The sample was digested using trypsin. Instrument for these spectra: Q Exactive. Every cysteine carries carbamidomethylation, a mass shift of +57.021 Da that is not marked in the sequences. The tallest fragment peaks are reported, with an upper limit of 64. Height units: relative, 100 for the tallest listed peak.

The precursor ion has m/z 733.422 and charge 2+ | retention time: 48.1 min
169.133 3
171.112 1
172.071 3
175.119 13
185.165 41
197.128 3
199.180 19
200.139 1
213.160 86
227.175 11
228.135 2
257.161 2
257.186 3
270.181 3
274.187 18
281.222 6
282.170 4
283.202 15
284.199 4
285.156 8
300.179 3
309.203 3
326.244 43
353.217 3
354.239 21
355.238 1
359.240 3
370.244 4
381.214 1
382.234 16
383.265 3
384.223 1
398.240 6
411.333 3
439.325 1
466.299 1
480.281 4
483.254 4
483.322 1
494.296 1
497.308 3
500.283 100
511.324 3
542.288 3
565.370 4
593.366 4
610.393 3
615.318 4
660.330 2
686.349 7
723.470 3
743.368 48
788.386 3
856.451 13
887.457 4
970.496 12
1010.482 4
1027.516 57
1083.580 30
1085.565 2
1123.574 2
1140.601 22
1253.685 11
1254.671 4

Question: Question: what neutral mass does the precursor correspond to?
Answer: By the relation M = (m/z − 1.00728) × 2, M is 1464.829 Da.

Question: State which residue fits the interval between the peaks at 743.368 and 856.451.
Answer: The match is leucine or isoleucine (L/I): gap 113.083, residue mass 113.084.

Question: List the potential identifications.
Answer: VILIGNLGADPEVR
Reliability: very strong, 99%

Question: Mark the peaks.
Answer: y1 175.119 | y2 274.187 | y4 500.283 | y6 686.349 | y7 743.368 | y8 856.451 | y9 970.496 | y10 1027.516 | y11 1140.601 | y12 1253.685 | b2 213.160 | b3 326.244 | b4 439.325 | b6 610.393 | b7 723.470 | y2-NH3 257.161 | y4-NH3 483.254 | y10-NH3 1010.482 | y11-NH3 1123.574 | b6-NH3 593.366 | a2 185.165 | a4 411.333 | int(IG) 171.112 | int(GN) 172.071 | int(IL-CO) 199.180 | int(NL-CO) 200.139 | int(IL) 227.175 | int(NL) 228.135 | int(LIG) 284.199 | int(IGN) 285.156 | int(LIGN) 398.240

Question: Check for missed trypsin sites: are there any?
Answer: Zero.